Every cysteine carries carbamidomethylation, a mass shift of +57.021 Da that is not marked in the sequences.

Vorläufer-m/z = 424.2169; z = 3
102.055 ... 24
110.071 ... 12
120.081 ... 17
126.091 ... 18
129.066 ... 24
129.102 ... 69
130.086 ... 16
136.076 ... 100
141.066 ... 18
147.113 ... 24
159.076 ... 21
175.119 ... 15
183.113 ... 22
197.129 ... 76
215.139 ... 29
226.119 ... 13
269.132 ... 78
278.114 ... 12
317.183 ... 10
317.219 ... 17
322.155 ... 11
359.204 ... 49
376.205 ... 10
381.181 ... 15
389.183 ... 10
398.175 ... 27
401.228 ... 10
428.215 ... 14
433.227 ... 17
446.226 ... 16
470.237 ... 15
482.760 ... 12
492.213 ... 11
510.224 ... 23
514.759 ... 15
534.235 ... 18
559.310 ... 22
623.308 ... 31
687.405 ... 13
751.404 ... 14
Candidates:
1) EIYNKIESM(ox)K [very strong]
Mods: oxidation on M9; Chemical formula: C55H91N13O19S; Measured neutral mass: 1269.629 Da; Order taken from the database: E1-I2, S8-M9
Fragment matches: 136.076 -> imm. Y, 129.102 -> y(1)-H2O, 623.308 -> y(5), 215.139 -> a(2), 147.113 -> y(1), 102.055 -> a(1), 510.224 -> y(4), 559.310 -> y(5)-CH4SO, 433.227 -> y(7)++, 446.226 -> y(4)-CH4SO, 130.086 -> y(1)-NH3, 514.759 -> y(8)++, 381.181 -> y(3), 751.404 -> y(6), 687.405 -> y(6)-CH4SO, 482.760 -> y(8)-CH4SO++, 492.213 -> y(4)-H2O, 376.205 -> y(6)++, 317.183 -> y(3)-CH4SO, 401.228 -> y(7)-CH4SO++

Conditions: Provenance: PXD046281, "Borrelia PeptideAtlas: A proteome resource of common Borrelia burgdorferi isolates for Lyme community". The sample was taken from Borreliella burgdorferi. Sample details: run type: fraction series; strain: B31-5A4; extract: total proteome, high pH reversed-phase fractionation; fraction: fraction 13.